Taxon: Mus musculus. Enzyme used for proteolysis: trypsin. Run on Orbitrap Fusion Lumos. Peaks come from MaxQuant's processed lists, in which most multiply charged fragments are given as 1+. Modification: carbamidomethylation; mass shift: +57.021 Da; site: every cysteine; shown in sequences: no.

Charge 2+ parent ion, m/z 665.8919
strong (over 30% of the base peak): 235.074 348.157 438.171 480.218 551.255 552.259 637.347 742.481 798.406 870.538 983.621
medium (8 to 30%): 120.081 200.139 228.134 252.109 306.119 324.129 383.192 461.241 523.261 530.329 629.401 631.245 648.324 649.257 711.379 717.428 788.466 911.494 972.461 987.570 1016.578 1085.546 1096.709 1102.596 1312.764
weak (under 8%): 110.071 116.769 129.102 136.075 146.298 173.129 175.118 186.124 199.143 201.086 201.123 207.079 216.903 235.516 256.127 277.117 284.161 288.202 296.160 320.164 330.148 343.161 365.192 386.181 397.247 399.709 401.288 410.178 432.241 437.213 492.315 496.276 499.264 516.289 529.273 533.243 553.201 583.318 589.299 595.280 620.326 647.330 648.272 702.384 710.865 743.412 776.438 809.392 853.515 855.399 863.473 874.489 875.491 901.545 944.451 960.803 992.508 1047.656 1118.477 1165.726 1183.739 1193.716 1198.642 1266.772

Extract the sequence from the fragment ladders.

A neutral mass of 1329.769 Da follows from the precursor at m/z 665.8919 with charge 2+.

The y-ion series, read from the C-terminus, with a start of 19.018 (water plus a proton):
y1 175.118: +156.100 = R
y2 288.202: +113.084 = L/I
y3 401.288: +113.086 = L/I
y4 530.329: +129.041 = E
y5 629.401: +99.072 = V
y6 742.481: +113.080 = L/I
y7 870.538: +128.057 = Q
y8 983.621: +113.083 = L/I
y9 1096.709: +113.088 = L/I
y10 1183.739: +87.030 = S
Final y -> MH+: 147.04 = M(+15.99)

b series (read from the N-terminus; start 1.007, a proton):
b2 235.074: +234.067 = perhaps M(+15.99) + S (order unknown)
b3 348.157: +113.083 = L/I
b4 461.241: +113.084 = L/I
b5 589.299: +128.058 = Q
b6 702.384: +113.085 = L/I

The matched peptide reads M(ox)SLLQLVEILR and has a calculated mass of 1329.769 Da. The ladders do not distinguish L from I.

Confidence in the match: near certain
Fragment annotation:
ion	m/z
y1	175.118
y2	288.202
y3	401.288
y4	530.329
y5	629.401
y6	742.481
y7	870.538
y8	983.621
y8 2+	492.315
y9	1096.709
y10	1183.739
b2	235.074
b3	348.157
b4	461.241
b5	589.299
b6	702.384
y7-NH3	853.515
y10-H2O	1165.726
b3-CH4SO	284.161
b3-H2O	330.148
a2	207.079
a3	320.164
int. SL-CO	173.129
int. SL	201.123